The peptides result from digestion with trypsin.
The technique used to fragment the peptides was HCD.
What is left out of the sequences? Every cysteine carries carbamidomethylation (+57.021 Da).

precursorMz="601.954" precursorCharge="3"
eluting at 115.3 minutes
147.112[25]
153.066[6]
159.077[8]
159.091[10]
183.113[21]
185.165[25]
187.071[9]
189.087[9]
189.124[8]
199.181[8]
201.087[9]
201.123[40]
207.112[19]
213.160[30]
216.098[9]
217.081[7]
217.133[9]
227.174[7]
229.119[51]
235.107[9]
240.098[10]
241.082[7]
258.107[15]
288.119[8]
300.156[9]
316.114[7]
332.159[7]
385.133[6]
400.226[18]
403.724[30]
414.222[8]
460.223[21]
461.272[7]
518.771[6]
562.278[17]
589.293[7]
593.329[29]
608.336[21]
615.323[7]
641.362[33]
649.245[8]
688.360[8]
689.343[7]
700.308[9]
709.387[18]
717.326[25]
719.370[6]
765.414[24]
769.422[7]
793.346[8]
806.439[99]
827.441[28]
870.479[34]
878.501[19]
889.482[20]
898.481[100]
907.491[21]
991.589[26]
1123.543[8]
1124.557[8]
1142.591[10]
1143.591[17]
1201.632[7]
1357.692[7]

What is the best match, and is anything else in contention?
1. IDAESFSM(ox)TPTFNSLK (99%)

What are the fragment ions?
* 147.112 = y1
* 461.272 = y4
* 608.336 = y5
* 709.387 = y6
* 806.439 = y7
* 403.724 = y7++
* 907.491 = y8
* 229.119 = b2
* 300.156 = b3
* 889.482 = y8-H2O
* 1123.543 = y10-H2O
* 562.278 = y10-H2O++
* 201.123 = a2
* 288.119 = int(AES)
* 316.114 = int(DAE)